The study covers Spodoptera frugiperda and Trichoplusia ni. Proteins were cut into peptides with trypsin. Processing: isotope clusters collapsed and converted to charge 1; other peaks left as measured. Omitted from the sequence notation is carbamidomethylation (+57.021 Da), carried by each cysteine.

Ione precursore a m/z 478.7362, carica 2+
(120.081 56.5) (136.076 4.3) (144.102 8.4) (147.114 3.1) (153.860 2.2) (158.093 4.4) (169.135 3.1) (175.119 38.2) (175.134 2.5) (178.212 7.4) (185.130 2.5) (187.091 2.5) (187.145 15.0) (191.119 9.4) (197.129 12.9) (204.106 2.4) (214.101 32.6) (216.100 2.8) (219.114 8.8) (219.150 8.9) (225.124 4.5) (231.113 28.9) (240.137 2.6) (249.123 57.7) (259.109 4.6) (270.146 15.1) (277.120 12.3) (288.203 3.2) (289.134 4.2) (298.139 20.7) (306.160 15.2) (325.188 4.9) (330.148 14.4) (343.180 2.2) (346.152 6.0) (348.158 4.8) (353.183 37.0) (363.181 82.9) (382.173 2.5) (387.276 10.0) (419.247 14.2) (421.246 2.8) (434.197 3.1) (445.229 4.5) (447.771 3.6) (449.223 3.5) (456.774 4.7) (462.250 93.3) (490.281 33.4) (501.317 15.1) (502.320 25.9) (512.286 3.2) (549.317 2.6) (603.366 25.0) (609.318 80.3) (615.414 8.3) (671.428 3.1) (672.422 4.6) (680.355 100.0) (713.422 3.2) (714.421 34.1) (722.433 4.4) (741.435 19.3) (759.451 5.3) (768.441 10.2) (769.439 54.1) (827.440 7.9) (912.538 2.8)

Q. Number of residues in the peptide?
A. The peptide has 8 residues.

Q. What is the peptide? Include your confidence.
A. EFAFVGMR
Est. probability: 0.99

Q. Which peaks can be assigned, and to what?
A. 175.12 [y(1)] | 306.16 [y(2)] | 363.18 [y(3)] | 462.25 [y(4)] | 609.32 [y(5)] | 680.36 [y(6)] | 277.12 [b(2)] | 348.16 [b(3)] | 158.09 [y(1)-17] | 289.13 [y(2)-17] | 346.15 [y(3)-17] | 445.23 [y(4)-17] | 259.11 [b(2)-18] | 330.15 [b(3)-18] | 249.12 [a(2)] | 191.12 [int. FA-28] | 219.11 [int. FA] | 120.08 [immonium F]

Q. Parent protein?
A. phospholipase A2 (LOC113507792, A0A7E5X028, Trichoplusia ni), residues 545 to 552.

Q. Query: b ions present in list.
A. b2 and b3.

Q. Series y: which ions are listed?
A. y1, y2, y3, y4, y5 and y6.